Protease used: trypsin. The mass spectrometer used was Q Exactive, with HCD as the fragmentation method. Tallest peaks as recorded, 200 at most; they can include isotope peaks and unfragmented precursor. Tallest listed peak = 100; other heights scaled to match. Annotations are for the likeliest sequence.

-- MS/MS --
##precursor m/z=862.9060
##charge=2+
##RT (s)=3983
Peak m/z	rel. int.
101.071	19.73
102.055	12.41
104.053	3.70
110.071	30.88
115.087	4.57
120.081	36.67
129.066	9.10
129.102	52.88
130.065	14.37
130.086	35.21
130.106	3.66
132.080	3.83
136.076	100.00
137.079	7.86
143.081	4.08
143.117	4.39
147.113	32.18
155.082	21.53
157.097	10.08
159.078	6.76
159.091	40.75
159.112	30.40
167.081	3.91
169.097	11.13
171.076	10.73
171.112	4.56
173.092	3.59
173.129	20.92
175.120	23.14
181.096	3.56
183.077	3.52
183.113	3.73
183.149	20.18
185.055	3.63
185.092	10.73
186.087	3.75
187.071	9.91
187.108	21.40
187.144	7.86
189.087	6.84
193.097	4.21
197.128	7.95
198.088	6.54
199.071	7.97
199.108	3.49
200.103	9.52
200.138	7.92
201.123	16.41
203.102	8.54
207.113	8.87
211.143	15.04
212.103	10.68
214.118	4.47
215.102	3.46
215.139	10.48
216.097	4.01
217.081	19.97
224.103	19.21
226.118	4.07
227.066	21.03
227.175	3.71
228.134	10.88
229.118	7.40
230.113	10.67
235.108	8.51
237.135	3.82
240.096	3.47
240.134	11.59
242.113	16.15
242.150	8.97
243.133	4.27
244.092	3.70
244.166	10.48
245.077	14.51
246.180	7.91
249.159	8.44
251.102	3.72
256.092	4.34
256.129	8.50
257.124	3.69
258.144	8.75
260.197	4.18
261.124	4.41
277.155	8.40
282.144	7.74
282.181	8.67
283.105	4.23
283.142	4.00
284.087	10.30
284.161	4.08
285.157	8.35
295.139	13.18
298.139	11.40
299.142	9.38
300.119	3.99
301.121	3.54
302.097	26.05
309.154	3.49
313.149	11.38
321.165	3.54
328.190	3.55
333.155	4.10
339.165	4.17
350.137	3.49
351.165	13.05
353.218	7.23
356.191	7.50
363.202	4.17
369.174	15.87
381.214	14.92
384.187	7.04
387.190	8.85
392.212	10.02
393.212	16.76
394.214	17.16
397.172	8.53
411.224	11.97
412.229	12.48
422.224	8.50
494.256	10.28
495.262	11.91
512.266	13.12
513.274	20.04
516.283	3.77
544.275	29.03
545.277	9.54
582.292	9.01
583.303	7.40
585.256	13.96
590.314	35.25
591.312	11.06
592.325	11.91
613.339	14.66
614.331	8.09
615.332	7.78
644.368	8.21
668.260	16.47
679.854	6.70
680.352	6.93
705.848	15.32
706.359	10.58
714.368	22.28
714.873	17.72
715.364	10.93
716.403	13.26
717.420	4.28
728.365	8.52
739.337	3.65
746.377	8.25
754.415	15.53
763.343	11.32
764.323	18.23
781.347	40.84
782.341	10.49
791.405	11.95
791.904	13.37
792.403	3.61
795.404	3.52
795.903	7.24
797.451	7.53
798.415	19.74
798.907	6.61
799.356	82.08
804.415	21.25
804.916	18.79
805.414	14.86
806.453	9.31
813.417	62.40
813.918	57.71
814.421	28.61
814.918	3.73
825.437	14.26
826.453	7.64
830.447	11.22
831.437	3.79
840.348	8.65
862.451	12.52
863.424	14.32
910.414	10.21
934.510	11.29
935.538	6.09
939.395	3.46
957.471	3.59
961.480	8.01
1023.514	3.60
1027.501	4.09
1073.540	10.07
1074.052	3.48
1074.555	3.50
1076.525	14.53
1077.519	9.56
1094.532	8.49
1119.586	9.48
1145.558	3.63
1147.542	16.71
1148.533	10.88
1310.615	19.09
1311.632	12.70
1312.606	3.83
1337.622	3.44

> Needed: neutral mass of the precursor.
1723.797 Da, obtained as 2 × (m/z − 1.00728).

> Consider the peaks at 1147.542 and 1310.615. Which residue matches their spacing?
Gap of 163.073 observed, consistent with residue mass 163.063 for tyrosine (Y).

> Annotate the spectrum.
147.113 = y(1) | 260.197 = y(2) | 644.368 = y(5) | 830.447 = y(6) | 961.480 = y(7) | 1076.525 = y(8) | 1147.542 = y(9) | 1310.615 = y(10) | 245.077 = b(2) | 302.097 = b(3) | 129.102 = y(1)-H2O | 130.086 = y(1)-NH3 | 813.417 = y(6)-NH3 | 227.066 = b(2)-H2O | 284.087 = b(3)-H2O | 397.172 = b(4)-H2O | 102.055 = a(1) | 217.081 = a(2) | 101.071 = imm. Q | 104.053 = imm. M | 136.076 = imm. Y | 159.091 = imm. W | 130.106 = y(1)-H2O isotope | 137.079 = imm. Y isotope | 814.421 = y(6)-NH3 isotope | 1077.519 = y(8) isotope

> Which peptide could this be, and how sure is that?
EDGIYADMWQQQLK, probability 90%

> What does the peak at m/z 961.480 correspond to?
The ion observed at m/z 961.480 is y(7). It represents the last 7 residues (MWQQQLK), charge 1+.

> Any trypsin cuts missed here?
None present.

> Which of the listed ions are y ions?
y1, y2, y5, y6, y7, y8, y9 and y10.